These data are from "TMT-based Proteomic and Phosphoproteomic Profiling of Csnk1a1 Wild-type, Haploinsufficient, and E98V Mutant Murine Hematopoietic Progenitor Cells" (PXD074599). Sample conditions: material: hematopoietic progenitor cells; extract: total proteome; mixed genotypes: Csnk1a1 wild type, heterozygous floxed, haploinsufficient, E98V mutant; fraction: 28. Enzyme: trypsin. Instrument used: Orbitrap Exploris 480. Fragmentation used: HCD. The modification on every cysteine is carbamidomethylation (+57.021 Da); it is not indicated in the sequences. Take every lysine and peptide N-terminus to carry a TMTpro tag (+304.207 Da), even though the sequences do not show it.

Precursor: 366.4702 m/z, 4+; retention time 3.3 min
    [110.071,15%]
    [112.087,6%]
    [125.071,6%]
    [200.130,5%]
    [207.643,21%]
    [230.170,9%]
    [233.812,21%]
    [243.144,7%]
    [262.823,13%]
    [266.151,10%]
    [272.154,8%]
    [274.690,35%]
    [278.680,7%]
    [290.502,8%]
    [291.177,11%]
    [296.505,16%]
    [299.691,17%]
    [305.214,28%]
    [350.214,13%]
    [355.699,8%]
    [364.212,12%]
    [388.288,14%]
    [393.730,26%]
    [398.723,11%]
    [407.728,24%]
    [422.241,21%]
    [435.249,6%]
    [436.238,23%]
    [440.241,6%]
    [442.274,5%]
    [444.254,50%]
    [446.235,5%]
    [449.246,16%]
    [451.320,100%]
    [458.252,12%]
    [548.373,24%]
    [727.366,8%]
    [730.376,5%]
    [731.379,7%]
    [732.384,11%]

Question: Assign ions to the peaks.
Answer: 451.32 y(1), 548.37 y(2), 274.69 y(2)(2+), 442.27 b(1), 299.69 b(2)(2+), 200.13 b(2)(3+), 364.21 b(3)(2+), 243.14 b(3)(3+), 407.73 b(4)(2+), 272.15 b(4)(3+), 458.25 b(5)(2+), 291.18 b(2)-NH3(2+), 355.70 b(3)-NH3(2+), 398.72 b(4)-H2O(2+), 449.25 b(5)-H2O(2+), 110.07 immonium H, 112.09 immonium R-NH3, 305.21 cleaved tag

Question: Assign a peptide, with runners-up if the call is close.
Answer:
1) HRESTPK (prob. 0.98)

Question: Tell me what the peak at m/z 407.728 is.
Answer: The signal at m/z 407.728 corresponds to b(4)(2+), namely the first 4 residues (HRES), charge 2+.